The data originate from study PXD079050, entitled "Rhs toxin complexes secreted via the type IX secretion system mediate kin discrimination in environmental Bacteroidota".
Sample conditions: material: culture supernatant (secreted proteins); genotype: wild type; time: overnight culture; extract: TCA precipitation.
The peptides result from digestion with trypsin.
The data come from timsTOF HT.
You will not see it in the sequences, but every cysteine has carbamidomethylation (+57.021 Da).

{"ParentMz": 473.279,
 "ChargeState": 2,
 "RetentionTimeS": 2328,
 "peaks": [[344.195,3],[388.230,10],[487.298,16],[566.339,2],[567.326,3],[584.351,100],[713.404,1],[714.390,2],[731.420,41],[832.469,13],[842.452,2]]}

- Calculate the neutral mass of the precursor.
  944.543 Da, which is the difference m/z − 1.00728 multiplied by 2.

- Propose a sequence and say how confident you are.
  1. LTFPVGGVR, probability 99%

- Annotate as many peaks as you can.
  388.23 y4, 487.30 y5 +V, 584.35 y6 +P, 731.42 y7 +F, 832.47 y8 +T, 567.33 y6-NH3, 714.39 y7-NH3, 344.20 b3-H2O

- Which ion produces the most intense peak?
  The signal at m/z 584.351 corresponds to y6, namely the last 6 residues (PVGGVR), charge 1+.